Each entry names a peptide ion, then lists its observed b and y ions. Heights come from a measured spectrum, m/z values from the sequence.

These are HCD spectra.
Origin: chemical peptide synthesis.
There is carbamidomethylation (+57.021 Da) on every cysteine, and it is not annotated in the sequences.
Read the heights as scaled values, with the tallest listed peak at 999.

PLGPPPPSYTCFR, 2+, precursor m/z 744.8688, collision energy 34
175.1190	439	y1
211.1441	145	b2
268.1656	173	b3
365.2183	140	b4
462.2711	40	b5
465.7105	85	y7++
482.2180	117	y3
514.2369	453	y8++
562.7633	373	y9++
611.2897	303	y10++
746.3290	97	y5
930.4138	308	y7
1027.4666	999	y8
1124.5193	959	y9
1221.5721	133	y10
1278.5936	392	y11

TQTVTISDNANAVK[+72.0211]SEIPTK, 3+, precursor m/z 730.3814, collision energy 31
147.1128	95	y1
230.1135	219	b2
248.1605	49	y2
331.1612	67	b3
345.2133	447	y3
430.2296	39	b4
437.7477	21	y7++
458.2973	61	y4
487.2819	43	y8++
522.8004	3	y9++
531.2773	46	b5
615.3405	27	y11++
644.3614	33	b6
674.3719	148	y6
731.3934	999	b7
758.3861	7	b14++
773.3914	10	y14++
846.4203	7	b8
874.4880	173	y7
880.4573	6	y16++
922.9655	9	b17++
960.4633	1	b9
973.5565	86	y8
980.5153	1	y18++
1031.5004	15	b10
1044.5446	5	y19++
1044.5935	35	y9
1145.5433	4	b11
1158.6365	26	y10
1216.5804	7	b12
1229.6736	4	y11
1315.6488	10	b13
1343.7166	5	y12
1515.7649	5	b14
1545.7755	6	y14

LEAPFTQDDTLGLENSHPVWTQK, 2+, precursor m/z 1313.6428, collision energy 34
147.1128	141	y1
243.1339	299	b2
376.2191	267	y3
562.2984	265	y4
758.4196	999	y6
1225.5961	182	y10
1395.7015	340	y12
1508.7856	235	y13

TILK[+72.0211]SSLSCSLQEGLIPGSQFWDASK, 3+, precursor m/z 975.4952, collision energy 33
147.1128	109	y1
215.1390	212	b2
234.1448	56	y2
305.1819	47	y3
328.2231	71	b3
420.2089	49	y4
528.3392	92	b4
561.7643	175	y10++
606.2882	62	y5
753.3566	86	y6
968.4472	57	y8
1025.4686	96	y9
1122.5215	999	y10
1160.0986	44	b21++
1235.6055	96	y11

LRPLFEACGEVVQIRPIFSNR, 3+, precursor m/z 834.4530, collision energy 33
175.1190	221	y1
270.1924	329	b2
314.2025	21	b5++
376.1939	30	y3
414.2423	20	b7++
523.2623	51	y4
587.2897	104	b10++
627.3977	26	b5
636.8239	45	b11++
664.8935	206	y11++
733.3992	271	y6
750.3874	22	b13++
756.4403	85	b6
757.9255	59	y13++
827.4774	45	b7
837.9409	54	y14++
873.4594	234	y15++
884.9800	119	b15++
937.9807	134	y16++
990.0484	26	b17++
1011.5149	226	y17++
1044.5295	33	b9
1063.5826	47	b18++
1068.0570	60	y18++
1116.5834	999	y19++
1164.1201	108	b20++
1173.5721	237	b10
1272.6405	106	b11
1371.7090	60	b12
1499.7675	31	b13